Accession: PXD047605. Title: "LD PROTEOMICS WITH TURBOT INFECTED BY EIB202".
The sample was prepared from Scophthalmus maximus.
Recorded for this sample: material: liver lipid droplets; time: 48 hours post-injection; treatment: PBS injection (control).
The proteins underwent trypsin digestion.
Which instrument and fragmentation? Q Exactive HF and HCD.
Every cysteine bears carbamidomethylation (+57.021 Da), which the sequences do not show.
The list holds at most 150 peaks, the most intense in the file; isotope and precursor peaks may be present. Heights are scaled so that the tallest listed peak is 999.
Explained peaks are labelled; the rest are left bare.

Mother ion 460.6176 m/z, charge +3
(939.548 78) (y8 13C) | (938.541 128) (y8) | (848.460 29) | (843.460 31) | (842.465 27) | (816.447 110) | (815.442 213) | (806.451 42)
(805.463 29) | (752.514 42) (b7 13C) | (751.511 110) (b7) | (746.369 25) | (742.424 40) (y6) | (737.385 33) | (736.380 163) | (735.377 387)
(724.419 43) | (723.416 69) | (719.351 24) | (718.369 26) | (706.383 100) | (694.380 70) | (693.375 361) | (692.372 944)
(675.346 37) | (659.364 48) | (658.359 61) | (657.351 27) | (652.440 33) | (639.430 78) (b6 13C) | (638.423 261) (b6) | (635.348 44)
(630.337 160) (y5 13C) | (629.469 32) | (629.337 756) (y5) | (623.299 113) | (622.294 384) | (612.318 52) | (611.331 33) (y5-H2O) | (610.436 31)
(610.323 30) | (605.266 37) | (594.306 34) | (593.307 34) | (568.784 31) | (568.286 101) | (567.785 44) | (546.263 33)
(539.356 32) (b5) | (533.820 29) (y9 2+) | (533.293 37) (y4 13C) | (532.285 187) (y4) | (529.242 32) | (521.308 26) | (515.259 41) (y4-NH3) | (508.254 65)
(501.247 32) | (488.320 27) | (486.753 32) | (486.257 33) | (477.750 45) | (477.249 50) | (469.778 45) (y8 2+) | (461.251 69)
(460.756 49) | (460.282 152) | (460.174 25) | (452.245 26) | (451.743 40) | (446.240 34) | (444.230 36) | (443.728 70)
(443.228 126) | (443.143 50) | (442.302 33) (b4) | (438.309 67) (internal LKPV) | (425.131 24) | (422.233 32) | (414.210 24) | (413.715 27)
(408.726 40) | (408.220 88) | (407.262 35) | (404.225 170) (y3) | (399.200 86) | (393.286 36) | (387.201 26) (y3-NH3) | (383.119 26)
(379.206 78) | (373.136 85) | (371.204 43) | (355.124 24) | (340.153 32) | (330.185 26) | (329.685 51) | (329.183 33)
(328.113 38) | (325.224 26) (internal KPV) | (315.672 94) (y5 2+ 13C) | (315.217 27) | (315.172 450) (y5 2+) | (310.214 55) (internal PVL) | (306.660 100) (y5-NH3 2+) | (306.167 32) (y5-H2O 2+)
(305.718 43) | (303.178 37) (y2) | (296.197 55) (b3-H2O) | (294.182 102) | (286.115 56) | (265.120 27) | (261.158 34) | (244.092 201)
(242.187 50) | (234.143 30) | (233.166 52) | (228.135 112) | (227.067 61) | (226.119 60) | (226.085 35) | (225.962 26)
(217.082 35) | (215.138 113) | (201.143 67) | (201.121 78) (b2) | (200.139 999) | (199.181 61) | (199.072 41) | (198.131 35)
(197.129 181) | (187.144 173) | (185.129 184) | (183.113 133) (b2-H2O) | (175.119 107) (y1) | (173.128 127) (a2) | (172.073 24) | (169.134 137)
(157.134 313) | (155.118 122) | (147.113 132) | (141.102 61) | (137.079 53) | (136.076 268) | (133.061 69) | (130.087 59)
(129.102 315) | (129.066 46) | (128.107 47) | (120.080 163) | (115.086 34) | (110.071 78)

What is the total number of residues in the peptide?
The peptide is 12 residues long.

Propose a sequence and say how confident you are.
1. VTLKPVLPQTQR [0.99]
Likely also present: NIGNNLFK/2 at m/z 460.25, with y1 147.113, b2 228.135, y2 294.182, b4 399.200, y4 521.308, y5 635.348, y6 692.372